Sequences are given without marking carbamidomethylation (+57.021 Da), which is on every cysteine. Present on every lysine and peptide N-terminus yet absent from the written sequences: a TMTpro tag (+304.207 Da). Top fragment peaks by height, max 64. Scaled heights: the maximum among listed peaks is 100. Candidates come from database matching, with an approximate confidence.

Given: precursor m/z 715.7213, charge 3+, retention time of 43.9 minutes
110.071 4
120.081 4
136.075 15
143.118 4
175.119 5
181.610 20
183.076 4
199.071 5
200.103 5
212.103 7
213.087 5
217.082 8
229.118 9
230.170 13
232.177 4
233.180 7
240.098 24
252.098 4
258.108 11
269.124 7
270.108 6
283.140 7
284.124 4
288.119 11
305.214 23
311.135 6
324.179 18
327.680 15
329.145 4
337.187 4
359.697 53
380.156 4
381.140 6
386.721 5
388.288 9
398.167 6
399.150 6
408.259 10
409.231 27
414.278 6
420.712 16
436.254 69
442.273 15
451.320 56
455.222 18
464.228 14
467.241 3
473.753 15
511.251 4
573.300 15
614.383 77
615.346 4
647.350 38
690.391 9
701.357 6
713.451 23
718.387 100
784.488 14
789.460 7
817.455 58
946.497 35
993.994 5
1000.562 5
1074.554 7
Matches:
1. MPNAVEQASEAVYK (0.99)
Calculated monoisotopic mass: 2144.1433 Da
Share of listed intensity explained: 65%
Cleavages seen: 11 of 13
Protein: FAD synthase (FLAD1, Q8NFF5)
Precursor neutral mass: 2144.142 Da
Peptide ends: one end was not made by the enzyme
Order not shown by the fragments: P2-N3, S9-E10
Matched peaks: 451.320: y1+ | 614.383: y2+ | 713.451: y3+ | 784.488: y4+ | 1000.562: y6+ | 436.254: b1+ | 647.350: b3+ | 718.387: b4+ | 817.455: b5+ | 946.497: b6+ | 1074.554: b7+ | 701.357: b4-NH3+ | 408.259: a1+ | 690.391: a4+ | 789.460: a5+ | 199.071: int SE-H2O | 200.103: int QA | 212.103: int PN | 217.082: int SE | 229.118: int VE | 240.098: int EQ-H2O | 258.108: int EQ | 270.108: int ASE-H2O | 283.140: int PNA | 288.119: int ASE | 311.135: int EQA-H2O | 329.145: int EQA | 511.251: int PNAVE | 136.075: Y immonium | 305.214: whole tag

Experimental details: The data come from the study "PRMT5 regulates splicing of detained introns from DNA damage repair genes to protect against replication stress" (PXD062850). Sample source (organism): Homo sapiens. Urea lysis, reduction and alkylation, chloroform-methanol precipitation, LysC/trypsin digestion, TMT labelling, basic pH reversed-phase fractionation (96 concatenated to 24, 12 analysed), LC-MS/MS on Orbitrap Eclipse. The protease here was trypsin. The measurements used Orbitrap Eclipse as the mass spectrometer and HCD for fragmentation.